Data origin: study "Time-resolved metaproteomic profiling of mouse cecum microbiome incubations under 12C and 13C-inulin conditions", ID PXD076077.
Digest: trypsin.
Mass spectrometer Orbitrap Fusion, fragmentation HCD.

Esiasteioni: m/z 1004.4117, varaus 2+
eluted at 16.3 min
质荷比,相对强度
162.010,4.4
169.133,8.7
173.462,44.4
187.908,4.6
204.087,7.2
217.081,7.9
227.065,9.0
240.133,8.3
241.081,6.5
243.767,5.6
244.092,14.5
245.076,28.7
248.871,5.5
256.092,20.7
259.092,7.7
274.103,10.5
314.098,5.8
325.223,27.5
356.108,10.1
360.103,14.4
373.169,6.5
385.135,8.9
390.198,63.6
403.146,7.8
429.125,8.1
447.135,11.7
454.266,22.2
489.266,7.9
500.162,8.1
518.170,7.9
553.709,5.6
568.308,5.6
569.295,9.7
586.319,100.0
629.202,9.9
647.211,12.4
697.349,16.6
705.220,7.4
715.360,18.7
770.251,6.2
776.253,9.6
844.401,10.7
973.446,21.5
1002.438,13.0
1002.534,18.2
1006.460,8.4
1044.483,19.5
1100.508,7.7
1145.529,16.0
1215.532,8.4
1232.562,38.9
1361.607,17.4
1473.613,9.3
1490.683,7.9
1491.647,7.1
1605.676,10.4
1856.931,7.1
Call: ASDEDEESTAEEEPVKEN
Estimated confidence: 99%
Also possible: n/a
PTMs: none | Elemental formula: C79H122N20O41 | Theoretical neutral mass: 2006.8076 Da | Share of listed intensity explained: 75% | Precursor neutral mass: 2006.809 Da | Order taken from the database: A1-D3, K16-N18
Ion assignments:
ion	m/z
y3	390.198
y4	489.266
y5	586.319
y6	715.360
y7	844.401
y8	973.446
y9	1044.483
y10	1145.529
y11	1232.562
y12	1361.607
y14	1605.676
b3	274.103
b4	403.146
b5	518.170
b6	647.211
b7	776.253
y2-H2O	244.092
y2-NH3	245.076
y3-NH3	373.169
y5-H2O	568.308
y5-NH3	569.295
y6-H2O	697.349
y11-NH3	1215.532
y13-NH3	1473.613
b3-H2O	256.092
b4-H2O	385.135
b5-H2O	500.162
b6-H2O	629.202
int ES	217.081
int EE-H2O	241.081
int EE	259.092
int PVK	325.223
int DED	360.103
int SDED	447.135
int EPVK	454.266